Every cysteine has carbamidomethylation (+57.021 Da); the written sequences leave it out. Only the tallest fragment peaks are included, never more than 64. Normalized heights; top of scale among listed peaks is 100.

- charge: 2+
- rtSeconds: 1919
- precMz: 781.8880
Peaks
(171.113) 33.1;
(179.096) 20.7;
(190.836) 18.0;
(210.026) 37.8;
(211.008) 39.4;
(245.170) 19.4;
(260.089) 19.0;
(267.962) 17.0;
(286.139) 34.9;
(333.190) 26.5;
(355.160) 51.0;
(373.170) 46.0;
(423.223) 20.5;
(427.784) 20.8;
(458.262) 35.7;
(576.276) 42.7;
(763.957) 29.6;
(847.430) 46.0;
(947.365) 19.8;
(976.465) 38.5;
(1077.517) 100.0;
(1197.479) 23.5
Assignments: {"333.190": "y2 +WK", "576.276": "y4 +NE", "847.430": "y7 +GTI", "976.465": "y8 +E", "1077.517": "y9 +T", "171.113": "b2 +LG", "286.139": "b3 +D", "373.170": "b4 +S", "355.160": "b4-H2O", "260.089": "internal GDS"}
First choice: LGDSITEGTINEWK
Confidence in the match: 0.99
Molecular formula: C68H107N17O25
Calculated monoisotopic mass: 1561.7624 Da
Mass error: -0.6 ppm
Observed mass: 1561.761 Da
Residues the ladder does not order: L1-G2, G8-I10, N11-E12, W13-K14

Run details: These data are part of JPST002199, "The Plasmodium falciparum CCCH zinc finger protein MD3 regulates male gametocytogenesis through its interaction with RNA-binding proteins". Experimental condition: organism: Plasmodium falciparum. Digestion was done with trypsin. Tandem mass spectra were obtained by HCD.